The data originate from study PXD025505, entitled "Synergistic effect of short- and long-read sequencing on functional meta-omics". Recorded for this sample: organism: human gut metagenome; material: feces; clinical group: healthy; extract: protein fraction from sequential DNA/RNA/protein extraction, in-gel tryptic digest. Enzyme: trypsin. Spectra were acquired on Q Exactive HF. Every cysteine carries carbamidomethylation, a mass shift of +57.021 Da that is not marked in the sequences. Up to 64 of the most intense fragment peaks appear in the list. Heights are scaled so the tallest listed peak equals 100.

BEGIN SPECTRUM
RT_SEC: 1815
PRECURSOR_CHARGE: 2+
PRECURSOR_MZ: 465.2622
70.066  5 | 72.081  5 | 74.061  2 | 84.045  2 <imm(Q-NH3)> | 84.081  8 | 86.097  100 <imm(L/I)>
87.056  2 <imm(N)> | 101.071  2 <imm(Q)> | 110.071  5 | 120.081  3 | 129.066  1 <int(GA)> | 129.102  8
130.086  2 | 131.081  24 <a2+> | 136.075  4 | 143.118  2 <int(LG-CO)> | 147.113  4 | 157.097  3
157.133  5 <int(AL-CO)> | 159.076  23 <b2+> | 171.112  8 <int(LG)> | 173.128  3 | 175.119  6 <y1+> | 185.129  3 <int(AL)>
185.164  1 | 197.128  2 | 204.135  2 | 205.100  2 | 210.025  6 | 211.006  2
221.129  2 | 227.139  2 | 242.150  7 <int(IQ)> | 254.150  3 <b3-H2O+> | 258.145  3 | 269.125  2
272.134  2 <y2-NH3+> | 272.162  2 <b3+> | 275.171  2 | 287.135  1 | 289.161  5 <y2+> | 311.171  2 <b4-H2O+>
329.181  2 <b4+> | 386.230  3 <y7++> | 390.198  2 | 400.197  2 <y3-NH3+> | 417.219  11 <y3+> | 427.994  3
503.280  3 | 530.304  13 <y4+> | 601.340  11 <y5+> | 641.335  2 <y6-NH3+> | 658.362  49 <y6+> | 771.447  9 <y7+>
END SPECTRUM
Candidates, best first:
1. SALGAIQNR [0.99]
Mods: none; Elemental formula: C38H68N14O13; Calculated monoisotopic mass: 928.5090 Da; Order not fixed by the main ion series: S1-A2